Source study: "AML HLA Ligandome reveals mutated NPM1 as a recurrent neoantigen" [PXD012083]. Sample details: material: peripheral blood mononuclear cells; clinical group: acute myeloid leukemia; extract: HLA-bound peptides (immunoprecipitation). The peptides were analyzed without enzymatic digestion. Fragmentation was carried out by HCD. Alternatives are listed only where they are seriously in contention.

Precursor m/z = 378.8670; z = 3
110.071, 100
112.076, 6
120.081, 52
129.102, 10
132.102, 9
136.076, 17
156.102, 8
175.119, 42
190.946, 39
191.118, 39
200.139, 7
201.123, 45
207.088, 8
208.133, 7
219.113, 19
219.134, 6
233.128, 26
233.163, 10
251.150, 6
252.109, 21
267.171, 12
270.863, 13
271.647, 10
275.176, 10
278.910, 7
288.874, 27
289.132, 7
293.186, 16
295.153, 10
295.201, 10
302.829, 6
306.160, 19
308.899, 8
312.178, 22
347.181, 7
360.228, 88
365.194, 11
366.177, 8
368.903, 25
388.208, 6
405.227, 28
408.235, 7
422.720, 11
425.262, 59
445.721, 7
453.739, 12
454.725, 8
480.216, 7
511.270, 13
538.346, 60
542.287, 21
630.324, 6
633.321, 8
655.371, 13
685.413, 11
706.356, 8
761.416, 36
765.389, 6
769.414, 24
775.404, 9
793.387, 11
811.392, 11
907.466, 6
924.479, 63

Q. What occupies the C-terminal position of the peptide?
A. Arginine (R).

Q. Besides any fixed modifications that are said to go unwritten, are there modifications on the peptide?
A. The answer is no.

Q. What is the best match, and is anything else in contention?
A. DIHNIHVMR - confident

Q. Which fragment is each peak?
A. 175.119 y1; 306.160 y2; 405.227 y3; 542.287 y4; 271.647 y4++; 655.371 y5; 769.414 y6; 453.739 y7++; 302.829 y7+++; 366.177 b3; 480.216 b4; 289.132 y2-NH3; 201.123 a2; 365.194 int IHN; 110.071 immonium H